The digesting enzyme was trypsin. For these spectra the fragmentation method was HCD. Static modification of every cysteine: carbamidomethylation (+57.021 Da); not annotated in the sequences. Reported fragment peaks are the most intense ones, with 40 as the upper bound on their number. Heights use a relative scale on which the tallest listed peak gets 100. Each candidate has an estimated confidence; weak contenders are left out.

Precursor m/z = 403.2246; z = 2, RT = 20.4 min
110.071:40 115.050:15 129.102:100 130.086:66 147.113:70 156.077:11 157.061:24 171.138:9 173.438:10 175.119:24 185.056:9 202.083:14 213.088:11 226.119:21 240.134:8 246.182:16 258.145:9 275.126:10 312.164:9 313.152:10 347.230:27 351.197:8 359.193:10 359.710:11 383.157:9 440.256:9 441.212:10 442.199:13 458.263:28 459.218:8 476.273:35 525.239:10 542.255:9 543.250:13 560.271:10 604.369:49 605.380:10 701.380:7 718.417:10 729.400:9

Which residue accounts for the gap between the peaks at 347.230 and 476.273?
Observed difference: 129.043. Matching residue: glutamate (E). Residue mass: 129.043.

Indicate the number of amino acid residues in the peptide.
The peptide has 7 residues.

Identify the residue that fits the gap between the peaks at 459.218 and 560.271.
A difference of 101.053 is observed; it matches threonine (T), residue mass 101.048.

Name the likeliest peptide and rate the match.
{"SNKETVK": "99%"}

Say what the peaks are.
147.113 y1; 246.182 y2; 347.230 y3; 476.273 y4; 604.369 y5; 718.417 y6; 359.710 y6 2+; 202.083 b2; 459.218 b4; 560.271 b5; 129.102 y1-H2O; 130.086 y1-NH3; 458.263 y4-H2O; 701.380 y6-NH3; 351.197 y6-NH3 2+; 185.056 b2-NH3; 313.152 b3-NH3; 441.212 b4-H2O; 442.199 b4-NH3; 542.255 b5-H2O; 240.134 internal-KE-H2O; 258.145 internal-KE; 359.193 internal-KET

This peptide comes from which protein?
Pyrroline-5-carboxylate reductase 2 (PYCR2, Q96C36), residues 55 to 61.

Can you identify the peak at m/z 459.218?
The peak at m/z 459.218 is b4: the first 4 residues (SNKE), charge 1+.